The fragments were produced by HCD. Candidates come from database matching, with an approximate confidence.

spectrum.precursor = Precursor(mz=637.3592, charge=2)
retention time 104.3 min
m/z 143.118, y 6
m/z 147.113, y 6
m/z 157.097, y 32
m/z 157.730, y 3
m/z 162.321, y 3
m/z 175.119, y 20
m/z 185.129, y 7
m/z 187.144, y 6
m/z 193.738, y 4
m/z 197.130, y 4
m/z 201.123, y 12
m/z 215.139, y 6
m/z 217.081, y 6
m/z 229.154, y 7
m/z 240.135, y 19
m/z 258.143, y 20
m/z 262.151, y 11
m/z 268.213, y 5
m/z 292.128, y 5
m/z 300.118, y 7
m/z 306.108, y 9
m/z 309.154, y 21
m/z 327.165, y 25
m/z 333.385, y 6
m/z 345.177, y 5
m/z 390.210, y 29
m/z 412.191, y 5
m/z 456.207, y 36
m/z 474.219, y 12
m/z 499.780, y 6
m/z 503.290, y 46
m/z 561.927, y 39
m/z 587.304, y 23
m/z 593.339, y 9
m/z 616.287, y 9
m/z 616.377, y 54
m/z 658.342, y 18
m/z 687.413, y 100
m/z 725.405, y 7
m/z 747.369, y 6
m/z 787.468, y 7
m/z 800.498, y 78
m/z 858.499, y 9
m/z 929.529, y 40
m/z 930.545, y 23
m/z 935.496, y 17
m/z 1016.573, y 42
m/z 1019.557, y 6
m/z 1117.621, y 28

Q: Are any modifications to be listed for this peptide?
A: Yes. Present: carbamylation on the N-terminus.

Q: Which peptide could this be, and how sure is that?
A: [Carbamyl]-LTSEIALLQSR
Confidence: very high

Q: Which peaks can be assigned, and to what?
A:
157.097 b1
175.119 y1
185.129 internal IA
217.081 internal SE
240.135 b2-H2O
258.143 b2
262.151 y2
327.165 b3-H2O
345.177 b3
390.210 y3
456.207 b4-H2O
474.219 b4
499.780 y9-H2O(2+)
503.290 y4
587.304 b5
616.377 y5
658.342 b6
687.413 y6
800.498 y7
1016.573 y9
1117.621 y10